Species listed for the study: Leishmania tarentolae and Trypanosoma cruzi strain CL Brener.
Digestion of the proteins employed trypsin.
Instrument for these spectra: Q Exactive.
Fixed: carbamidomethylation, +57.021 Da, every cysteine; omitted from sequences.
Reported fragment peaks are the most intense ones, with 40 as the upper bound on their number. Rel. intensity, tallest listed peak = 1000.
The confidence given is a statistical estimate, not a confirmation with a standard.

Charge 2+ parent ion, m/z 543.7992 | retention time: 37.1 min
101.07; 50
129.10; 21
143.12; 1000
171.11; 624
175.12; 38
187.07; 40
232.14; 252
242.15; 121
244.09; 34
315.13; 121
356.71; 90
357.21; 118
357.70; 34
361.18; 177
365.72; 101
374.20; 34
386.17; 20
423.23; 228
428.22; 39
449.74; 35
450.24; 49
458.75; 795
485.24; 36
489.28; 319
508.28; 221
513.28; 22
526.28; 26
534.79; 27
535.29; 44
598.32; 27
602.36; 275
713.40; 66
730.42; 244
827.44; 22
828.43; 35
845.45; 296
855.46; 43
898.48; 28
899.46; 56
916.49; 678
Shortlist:
1. AVADQLKEGR - 0.99
PTMs: none
Formula: C45H79N15O16
Calculated mass: 1085.5829 Da
Mass error: +0.9 ppm
Explained intensity: 96%
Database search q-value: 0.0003
Precursor neutral mass: 1085.584 Da
Order not shown by the fragments: none
Marked peaks: 175.12 (y1 +R), 232.14 (y2 +G), 361.18 (y3 +E), 489.28 (y4 +K), 602.36 (y5 +L), 730.42 (y6 +Q), 365.72 (y6²⁺), 845.45 (y7 +D), 423.23 (y7²⁺), 916.49 (y8 +A), 458.75 (y8²⁺), 508.28 (y9²⁺ +V), 171.11 (b2 +AV), 242.15 (b3 +A), 485.24 (b5 +DQ), 598.32 (b6 +L), 855.46 (b8 +KE), 713.40 (y6-NH3), 356.71 (y6-H2O²⁺), 827.44 (y7-H2O), 828.43 (y7-NH3), 898.48 (y8-H2O), 899.46 (y8-NH3), 449.74 (y8-H2O²⁺), 450.24 (y8-NH3²⁺), 143.12 (a2), 534.79 (p-H2O²⁺), 535.29 (p-NH3²⁺), 187.07 (int(AD)), 244.09 (int(DQ)), 315.13 (int(ADQ)), 428.22 (int(ADQL)), 101.07 (immonium Q)